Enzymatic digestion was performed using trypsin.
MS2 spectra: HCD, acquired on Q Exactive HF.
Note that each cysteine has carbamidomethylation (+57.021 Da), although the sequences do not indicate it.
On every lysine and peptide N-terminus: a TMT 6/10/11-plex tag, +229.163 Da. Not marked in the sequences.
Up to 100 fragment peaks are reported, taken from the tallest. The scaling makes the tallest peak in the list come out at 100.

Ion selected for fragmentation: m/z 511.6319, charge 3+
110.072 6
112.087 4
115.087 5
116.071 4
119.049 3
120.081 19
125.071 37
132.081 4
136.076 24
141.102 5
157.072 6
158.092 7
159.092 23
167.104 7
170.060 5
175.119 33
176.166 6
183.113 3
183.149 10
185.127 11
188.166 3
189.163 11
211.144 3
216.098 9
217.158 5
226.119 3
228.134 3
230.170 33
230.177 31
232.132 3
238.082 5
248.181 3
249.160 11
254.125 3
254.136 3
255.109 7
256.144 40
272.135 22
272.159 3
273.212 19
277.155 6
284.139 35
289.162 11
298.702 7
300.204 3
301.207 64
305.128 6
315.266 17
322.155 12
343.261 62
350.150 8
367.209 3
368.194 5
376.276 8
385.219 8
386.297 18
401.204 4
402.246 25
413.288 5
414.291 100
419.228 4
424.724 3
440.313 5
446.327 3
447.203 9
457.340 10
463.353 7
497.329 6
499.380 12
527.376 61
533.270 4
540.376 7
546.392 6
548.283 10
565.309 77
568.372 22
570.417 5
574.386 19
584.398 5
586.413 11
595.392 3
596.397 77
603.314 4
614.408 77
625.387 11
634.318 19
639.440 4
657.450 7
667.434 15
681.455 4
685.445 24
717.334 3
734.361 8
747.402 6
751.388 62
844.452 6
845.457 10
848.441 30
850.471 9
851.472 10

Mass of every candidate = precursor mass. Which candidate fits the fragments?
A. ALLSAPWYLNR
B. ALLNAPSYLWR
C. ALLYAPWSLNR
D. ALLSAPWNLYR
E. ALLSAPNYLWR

ALLSAPWYLNR, listed as A. b and y ions with a match: 12 for A, 4 for B, 6 for C, 10 for D and 9 for E.

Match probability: 99%
Matched peaks:
imm R-NH3: 112.087
imm Y: 136.076
y1-NH3: 158.092
imm W: 159.092
y1: 175.119
LN internal: 228.134
whole tag: 230.170
YL-CO internal: 249.160
PW-CO internal: 256.144
y2-NH3: 272.135
LSA internal: 272.159
a1: 273.212
YL internal: 277.155
PW internal: 284.139
y2: 289.162
b1: 301.207
WY-CO internal: 322.155
WY internal: 350.150
y3-NH3: 385.219
a2: 386.297
y3: 402.246
b2: 414.291
y6²⁺: 424.724
PWY internal: 447.203
a3: 499.380
b3: 527.376
y4-NH3: 548.283
y4: 565.309
a4: 586.413
b4-H2O: 596.397
b4: 614.408
a5: 657.450
b5-H2O: 667.434
b5: 685.445
y5-NH3: 734.361
y5: 751.388
y6: 848.441